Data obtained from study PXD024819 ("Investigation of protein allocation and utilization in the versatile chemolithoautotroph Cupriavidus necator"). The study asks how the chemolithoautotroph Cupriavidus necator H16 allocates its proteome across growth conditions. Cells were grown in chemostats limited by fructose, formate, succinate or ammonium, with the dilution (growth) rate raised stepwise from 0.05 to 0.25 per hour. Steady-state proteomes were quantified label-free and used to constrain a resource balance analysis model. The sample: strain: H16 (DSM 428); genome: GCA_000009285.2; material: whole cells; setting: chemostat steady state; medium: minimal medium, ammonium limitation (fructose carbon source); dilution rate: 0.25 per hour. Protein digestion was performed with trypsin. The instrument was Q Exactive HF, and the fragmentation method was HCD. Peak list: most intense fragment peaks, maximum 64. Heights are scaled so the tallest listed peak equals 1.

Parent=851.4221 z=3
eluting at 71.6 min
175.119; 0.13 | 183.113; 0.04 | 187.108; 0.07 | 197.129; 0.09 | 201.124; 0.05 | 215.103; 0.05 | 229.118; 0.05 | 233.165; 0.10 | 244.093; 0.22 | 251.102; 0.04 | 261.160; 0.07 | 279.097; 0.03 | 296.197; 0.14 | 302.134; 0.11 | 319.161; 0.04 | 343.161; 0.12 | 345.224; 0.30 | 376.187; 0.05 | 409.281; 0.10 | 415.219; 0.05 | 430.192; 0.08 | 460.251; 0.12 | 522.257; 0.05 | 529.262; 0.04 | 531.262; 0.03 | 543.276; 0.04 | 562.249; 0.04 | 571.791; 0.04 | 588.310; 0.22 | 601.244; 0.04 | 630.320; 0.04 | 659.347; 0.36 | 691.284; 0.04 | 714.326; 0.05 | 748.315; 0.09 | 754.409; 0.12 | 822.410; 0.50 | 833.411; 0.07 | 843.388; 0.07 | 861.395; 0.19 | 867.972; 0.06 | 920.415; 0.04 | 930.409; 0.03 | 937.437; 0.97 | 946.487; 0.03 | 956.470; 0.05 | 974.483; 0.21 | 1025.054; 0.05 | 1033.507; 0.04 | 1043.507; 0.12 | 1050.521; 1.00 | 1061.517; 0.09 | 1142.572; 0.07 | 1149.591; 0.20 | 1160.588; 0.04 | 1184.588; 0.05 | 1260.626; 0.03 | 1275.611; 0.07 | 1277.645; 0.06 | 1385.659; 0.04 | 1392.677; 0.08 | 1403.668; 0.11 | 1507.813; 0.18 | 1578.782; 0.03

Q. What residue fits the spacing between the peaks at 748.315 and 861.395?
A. The residue matching the gap of 113.080 is leucine or isoleucine (L/I), residue mass 113.084.

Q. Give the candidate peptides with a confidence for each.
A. FLN[+0.9840]GEEGLLSVDQVIDYAQDGLR
Confidence in the match: 0.99

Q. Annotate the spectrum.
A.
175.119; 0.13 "y1" | 183.113; 0.04 "int LS-18" | 187.108; 0.07 "int SV" | 197.129; 0.09 "unknown" | 201.124; 0.05 "int LS" | 215.103; 0.05 "int VD" | 229.118; 0.05 "int LN[+0.9840]" | 233.165; 0.10 "a2" | 244.093; 0.22 "int DQ" | 251.102; 0.04 "int DY-28" | 261.160; 0.07 "b2" | 279.097; 0.03 "int DY" | 296.197; 0.14 "unknown" | 302.134; 0.11 "int SVD" | 319.161; 0.04 "unknown" | 343.161; 0.12 "int VDQ" | 345.224; 0.30 "y3" | 376.187; 0.05 "b3" | 409.281; 0.10 "unknown" | 415.219; 0.05 "int LSVD" | 430.192; 0.08 "int SVDQ" | 460.251; 0.12 "y4" | 522.257; 0.05 "unknown" | 529.262; 0.04 "unknown" | 531.262; 0.03 "unknown" | 543.276; 0.04 "unknown" | 562.249; 0.04 "b5" | 571.791; 0.04 "unknown" | 588.310; 0.22 "y5" | 601.244; 0.04 "unknown" | 630.320; 0.04 "y11-18^2" | 659.347; 0.36 "y6" | 691.284; 0.04 "unknown" | 714.326; 0.05 "unknown" | 748.315; 0.09 "b7" | 754.409; 0.12 "unknown" | 822.410; 0.50 "y7" | 833.411; 0.07 "unknown" | 843.388; 0.07 "b8-18" | 861.395; 0.19 "b8" | 867.972; 0.06 "unknown" | 920.415; 0.04 "y8-17" | 930.409; 0.03 "unknown" | 937.437; 0.97 "y8" | 946.487; 0.03 "a9" | 956.470; 0.05 "b9-18" | 974.483; 0.21 "b9" | 1025.054; 0.05 "unknown" | 1033.507; 0.04 "unknown" | 1043.507; 0.12 "b10-18" | 1050.521; 1.00 "y9" | 1061.517; 0.09 "b10" | 1142.572; 0.07 "b11-18" | 1149.591; 0.20 "y10" | 1160.588; 0.04 "b11" | 1184.588; 0.05 "unknown" | 1260.626; 0.03 "y11-17" | 1275.611; 0.07 "b12" | 1277.645; 0.06 "y11" | 1385.659; 0.04 "b13-18" | 1392.677; 0.08 "y12" | 1403.668; 0.11 "b13" | 1507.813; 0.18 "unknown" | 1578.782; 0.03 "y14"

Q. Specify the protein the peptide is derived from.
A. NAD-reducing hydrogenase HoxS subunit beta (hoxH, P22320), residues 191 to 213.

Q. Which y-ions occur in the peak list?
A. y1, y3, y4, y5, y6, y7, y8, y9, y10, y11, y12 and y14.

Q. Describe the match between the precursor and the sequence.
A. Theoretical m/z = 851.4220, thus error = +0.1 ppm.

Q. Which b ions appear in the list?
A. b2, b3, b5, b7, b8, b9, b10, b11, b12 and b13.